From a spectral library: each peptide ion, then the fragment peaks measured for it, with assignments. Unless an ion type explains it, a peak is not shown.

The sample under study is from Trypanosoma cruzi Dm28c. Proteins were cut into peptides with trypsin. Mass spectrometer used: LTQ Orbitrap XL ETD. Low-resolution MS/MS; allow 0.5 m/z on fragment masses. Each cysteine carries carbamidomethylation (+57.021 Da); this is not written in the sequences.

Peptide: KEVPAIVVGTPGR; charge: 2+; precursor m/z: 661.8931
240.20: 56 <b2-H2O>
258.15: 27 <b2>
339.23: 170 <b3-H2O>
357.22: 211 <b3>
358.32: 29 <b3 iso1>
469.37: 44 <y5-H2O>
487.36: 154 <y5>
488.40: 37 <y5 iso1>
586.38: 221 <y6>
587.41: 41 <y6 iso1>
620.46: 31 <b6-H2O>
638.41: 52 <b6>
685.42: 233 <y7>
686.38: 86 <y7 iso1>
737.51: 65 <b7>
738.65: 36 <b7 iso1>
798.46: 80 <y8>
799.46: 26 <y8 iso1>
836.50: 74 <b8>
837.55: 29 <b8 iso1>
869.48: 46 <y9>
893.63: 23 <b9>
948.56: 35 <y10-H2O>
966.56: 999 <y10>
967.56: 528 <y10 iso1>
1065.56: 117 <y11>
1066.71: 92 <y11 iso1>
1194.65: 119 <y12>
1195.53: 58 <y12 iso1>
Est. probability: 99%

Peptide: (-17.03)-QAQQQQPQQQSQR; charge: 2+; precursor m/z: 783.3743
303.13: 20 <y2>
311.13: 84 <b3>
390.16: 80 <y3>
439.16: 86 <b4>
518.29: 107 <y4>
550.29: 56 <b5-NH3>
567.19: 203 <b5>
568.33: 39 <b5 iso1>
646.30: 84 <y5>
678.29: 66 <b6-NH3>
679.31: 20 <b6-NH3 iso1>
695.29: 390 <b6>
696.25: 97 <b6 iso1>
854.37: 92 <y7-NH3>
855.40: 20 <y7-NH3 iso1>
871.40: 999 <y7>
872.40: 316 <y7 iso1>
999.41: 180 <y8>
1000.34: 53 <y8 iso1>
1048.41: 47 <b9>
1127.57: 22 <y9>
1176.49: 54 <b10>
1177.55: 26 <b10 iso1>
1263.57: 26 <b11>
1391.58: 25 <b12>
Est. probability: 99%